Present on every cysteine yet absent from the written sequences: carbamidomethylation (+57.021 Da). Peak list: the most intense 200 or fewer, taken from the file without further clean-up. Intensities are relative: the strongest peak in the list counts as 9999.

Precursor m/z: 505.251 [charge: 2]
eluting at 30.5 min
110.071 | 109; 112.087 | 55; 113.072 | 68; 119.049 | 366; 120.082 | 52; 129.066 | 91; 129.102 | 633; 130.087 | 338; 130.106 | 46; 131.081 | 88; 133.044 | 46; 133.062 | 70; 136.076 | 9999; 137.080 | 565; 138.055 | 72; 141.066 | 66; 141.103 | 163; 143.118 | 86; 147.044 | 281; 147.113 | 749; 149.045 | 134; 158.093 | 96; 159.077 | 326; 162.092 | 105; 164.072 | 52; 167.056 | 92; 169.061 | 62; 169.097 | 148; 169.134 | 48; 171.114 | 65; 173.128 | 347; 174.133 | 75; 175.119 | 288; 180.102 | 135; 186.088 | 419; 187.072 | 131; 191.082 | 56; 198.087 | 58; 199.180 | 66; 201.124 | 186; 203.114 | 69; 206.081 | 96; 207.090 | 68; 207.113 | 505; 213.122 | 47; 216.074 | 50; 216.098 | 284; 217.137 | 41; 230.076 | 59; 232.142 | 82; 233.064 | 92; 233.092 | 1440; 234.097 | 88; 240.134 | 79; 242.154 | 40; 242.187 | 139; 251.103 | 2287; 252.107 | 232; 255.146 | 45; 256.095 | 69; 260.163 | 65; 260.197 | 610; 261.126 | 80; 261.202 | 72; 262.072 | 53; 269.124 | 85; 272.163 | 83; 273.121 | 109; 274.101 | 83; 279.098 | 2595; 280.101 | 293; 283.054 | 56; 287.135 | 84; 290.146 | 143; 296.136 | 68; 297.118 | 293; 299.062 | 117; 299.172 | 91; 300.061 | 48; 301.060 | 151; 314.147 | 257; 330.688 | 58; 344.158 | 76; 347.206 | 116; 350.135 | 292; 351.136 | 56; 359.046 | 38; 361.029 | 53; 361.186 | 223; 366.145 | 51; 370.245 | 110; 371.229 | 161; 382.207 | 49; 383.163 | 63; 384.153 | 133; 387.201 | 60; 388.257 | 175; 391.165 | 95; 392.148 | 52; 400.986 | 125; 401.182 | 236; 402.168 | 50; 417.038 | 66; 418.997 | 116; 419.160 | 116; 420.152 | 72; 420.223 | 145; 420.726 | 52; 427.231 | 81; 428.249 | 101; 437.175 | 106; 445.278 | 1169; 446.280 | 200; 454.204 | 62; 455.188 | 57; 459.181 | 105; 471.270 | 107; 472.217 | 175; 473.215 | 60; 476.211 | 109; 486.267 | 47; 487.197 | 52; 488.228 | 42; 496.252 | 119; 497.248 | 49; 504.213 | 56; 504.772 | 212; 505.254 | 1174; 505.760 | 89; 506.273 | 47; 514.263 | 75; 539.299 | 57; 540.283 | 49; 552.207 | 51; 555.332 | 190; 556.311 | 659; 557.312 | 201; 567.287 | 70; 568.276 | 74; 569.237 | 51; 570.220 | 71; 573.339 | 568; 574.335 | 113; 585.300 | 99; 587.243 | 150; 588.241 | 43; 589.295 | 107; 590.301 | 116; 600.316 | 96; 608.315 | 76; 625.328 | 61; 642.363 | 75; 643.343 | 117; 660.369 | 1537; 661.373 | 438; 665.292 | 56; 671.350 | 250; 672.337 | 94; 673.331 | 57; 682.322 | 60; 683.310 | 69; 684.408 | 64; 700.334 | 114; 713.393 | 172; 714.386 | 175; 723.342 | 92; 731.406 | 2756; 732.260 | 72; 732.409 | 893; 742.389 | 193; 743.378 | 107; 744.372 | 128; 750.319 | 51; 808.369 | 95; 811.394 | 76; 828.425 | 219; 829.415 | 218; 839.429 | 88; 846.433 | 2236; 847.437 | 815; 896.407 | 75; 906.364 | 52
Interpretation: YDASQGQLK
Reliability: 99%
Mods: none
Elemental formula: C43H68N12O16
Explained intensity: 71%
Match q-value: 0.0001
Labelled peaks:
ion	m/z
y1-H2O	129.102
y1-NH3	130.087
y1-H2O 13C	130.106
int(AS-CO)	131.081
Y immonium	136.076
Y immonium 13C	137.080
int(AS-H2O)	141.066
y1	147.113
int(QG-CO)	158.093
int(AS)	159.077
int(QG)	186.088
int(DA)	187.072
int(SQ-H2O)	198.087
int(SQ)	216.098
y2-H2O	242.187
a2	251.103
a2 13C	252.107
y2	260.197
y2 13C	261.202
int(ASQ-H2O)	269.124
int(SQG)	273.121
b2	279.098
b2 13C	280.101
int(ASQ)	287.135
int(GQL)	299.172
int(QGQ)	314.147
y6++	330.688
int(ASQG)	344.158
b3	350.135
b3 13C	351.136
y3-H2O	370.245
y3-NH3	371.229
y3	388.257
b4-H2O	419.160
int(QGQL)	427.231
y4-NH3	428.249
y4	445.278
y4 13C	446.280
parent++	505.254
parent++ 13C	505.760
y5-NH3	556.311
y5-NH3 13C	557.312
y5	573.339
y6-H2O	642.363
y6-NH3	643.343
y6	660.369
y6 13C	661.373
y7-H2O	713.393
y7-NH3	714.386
y7	731.406
y7 13C	732.409
y8-H2O	828.425
y8	846.433
y8 13C	847.437

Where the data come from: The sample originates from Bombyx mori. Recorded for this sample: material: whole animal; time: egg, freshly laid (white); stage: egg. The proteins underwent trypsin digestion. The instrument in this experiment was Orbitrap Exploris 480; ions were fragmented by HCD.